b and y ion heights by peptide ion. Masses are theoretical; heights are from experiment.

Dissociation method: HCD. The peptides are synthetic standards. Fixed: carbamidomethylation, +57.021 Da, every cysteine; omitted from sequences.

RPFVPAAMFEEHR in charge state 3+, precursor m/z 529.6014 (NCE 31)
175.119; 73 y1
299.179; 20 b5^2
359.169; 22 y5^2
401.230; 14 b3
441.220; 22 y3
500.298; 37 b4
544.253; 10 y9^2
570.263; 47 y4
597.351; 7 b5
668.388; 46 b6
706.843; 100 b12^2
717.331; 82 y5
739.425; 54 b7
848.372; 30 y6
870.465; 25 b8
919.409; 18 y7
1017.534; 5 b9
1087.499; 6 y9

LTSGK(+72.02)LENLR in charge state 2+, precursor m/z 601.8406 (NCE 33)
175.119; 29 y1
215.139; 25 b2
288.203; 10 y2
402.246; 13 y3
422.748; 6 y6^2
451.259; 2 y7^2
494.775; 2 y8^2
531.289; 36 y4
545.299; 2 y9^2
644.373; 57 y5
844.489; 17 y6
901.510; 39 y7
988.542; 100 y8
1089.590; 27 y9

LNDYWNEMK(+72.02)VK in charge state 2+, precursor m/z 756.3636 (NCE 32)
147.113; 97 y1
228.134; 82 b2
246.181; 24 y2
343.161; 100 b3
446.297; 34 y3
503.755; 3 y7^2
577.338; 40 y4
706.380; 43 y5
806.347; 3 b6
820.423; 47 y6
1006.503; 88 y7
1066.430; 3 b8
1169.566; 29 y8
1284.593; 30 y9
1398.636; 3 y10

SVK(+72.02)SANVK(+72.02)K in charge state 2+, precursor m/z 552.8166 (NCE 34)
147.113; 29 y1
187.108; 22 b2
330.172; 3 b6^2
347.229; 42 y2
387.224; 22 b3
446.297; 11 y3
459.766; 37 y7^2
509.301; 2 y8^2
560.340; 16 y4
631.377; 29 y5
718.409; 100 y6
758.404; 4 b7
918.525; 84 y7

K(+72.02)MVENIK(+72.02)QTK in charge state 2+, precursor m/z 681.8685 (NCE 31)
147.113; 17 y1
248.160; 20 y2
332.164; 59 b2
376.219; 26 y3
402.235; 1 y6^2
431.232; 37 b3
516.290; 1 y8^2
560.275; 7 b4
576.335; 36 y4
674.318; 4 b5
689.419; 6 y5
787.402; 12 b6
803.462; 35 y6
932.505; 55 y7
1031.573; 100 y8
1162.614; 23 y9

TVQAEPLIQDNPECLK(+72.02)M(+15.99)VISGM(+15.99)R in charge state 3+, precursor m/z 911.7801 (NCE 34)
175.119; 59 y1
201.123; 23 b2
329.182; 26 b3
466.208; 60 y4
579.292; 58 y5
678.360; 7 y6
825.396; 30 y7
1138.596; 100 y9

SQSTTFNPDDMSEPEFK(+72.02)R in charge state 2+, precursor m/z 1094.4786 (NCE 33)
175.119; 13 y1
216.098; 23 b2
303.130; 5 b3
375.235; 6 y2
522.303; 13 y3
711.814; 5 y11^2
748.399; 58 y5
877.441; 9 y6
964.473; 17 y7
1095.514; 39 y8
1210.541; 18 y9
1325.568; 12 y10
1422.621; 100 y11
1536.663; 21 y12
1683.732; 12 y13
1784.780; 6 y14

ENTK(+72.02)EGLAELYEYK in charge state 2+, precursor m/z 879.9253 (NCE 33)
147.113; 26 y1
244.093; 17 b2
310.176; 51 y2
345.140; 8 b3
439.219; 22 y3
545.257; 5 b4
602.282; 43 y4
715.366; 33 y5
758.383; 7 y12^2
844.405; 28 b7
844.409; 28 y6
915.442; 55 b8
915.446; 55 y7
1028.530; 17 y8
1085.551; 100 y9
1214.594; 77 y10
1414.710; 21 y11
1515.758; 5 y12

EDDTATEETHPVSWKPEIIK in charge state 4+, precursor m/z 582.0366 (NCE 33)
147.113; 37 y1
187.144; 11 y3^2
245.077; 10 b2
260.197; 25 y2
300.192; 26 y5^2
360.104; 5 b3
364.239; 2 y6^2
373.281; 11 y3
399.573; 5 y10^3
445.259; 6 y11^3
457.279; 5 y7^2
500.795; 12 y8^2
502.324; 7 y4
550.329; 3 y9^2
564.970; 9 y14^3
598.653; 38 y15^3
598.856; 70 y10^2
599.376; 100 y5
622.332; 10 y16^3
667.385; 24 y11^2
717.909; 28 y12^2
727.471; 16 y6
782.430; 56 y13^2
846.951; 62 y14^2
897.475; 49 y15^2
913.551; 13 y7
932.994; 17 y16^2
1000.583; 40 y8
1099.651; 9 y9
1196.704; 84 y10

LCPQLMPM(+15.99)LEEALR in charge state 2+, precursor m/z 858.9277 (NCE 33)
175.119; 26 y1
288.203; 4 y2
359.240; 7 y3
487.752; 10 y8^2
488.283; 5 y4
617.325; 4 y5
722.370; 17 y12^2
730.409; 4 y6
743.358; 7 b6
877.445; 4 y7
974.498; 100 y8
1105.538; 41 y9
1218.622; 33 y10
1346.681; 6 y11
1443.733; 28 y12

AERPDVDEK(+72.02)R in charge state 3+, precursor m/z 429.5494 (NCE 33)
175.119; 43 y1
201.087; 16 b2
357.188; 12 b3
375.235; 45 y2
504.278; 39 y3
543.781; 13 y8^2
569.268; 100 b5
608.302; 13 y9^2
619.305; 60 y4
668.336; 10 b6
718.373; 11 y5
783.363; 7 b7

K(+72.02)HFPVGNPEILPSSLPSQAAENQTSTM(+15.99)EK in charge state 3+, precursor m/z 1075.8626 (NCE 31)
147.113; 25 y1
276.155; 4 y2
338.182; 13 b2
423.191; 6 y3
485.251; 11 b3
524.238; 9 y4
539.769; 37 b9^2
542.235; 2 y9^2
582.303; 18 b4
596.311; 15 b10^2
611.271; 8 y5
613.272; 1 y11^2
652.854; 30 b11^2
677.301; 3 y12^2
681.372; 10 b5
701.380; 9 b12^2
712.318; 17 y6
769.344; 52 y14^2
825.886; 6 y15^2
840.377; 7 y7
852.436; 64 b7
869.402; 6 y16^2
954.420; 24 y8
961.444; 51 y18^2
1017.986; 1 y19^2
1036.544; 11 b19^2
1078.532; 17 b9
1083.462; 7 y9
1154.499; 30 y10
1187.576; 3 y22^2
1191.616; 35 b10
1193.605; 14 b22^2
1225.536; 20 y11
1304.700; 100 b11
1322.642; 1 y25^2
1353.595; 1 y12
1401.753; 2 b12
1475.716; 10 b27^2
1537.680; 66 y14
1650.764; 4 y15
1688.901; 12 b15
1824.828; 3 y17
1921.881; 10 y18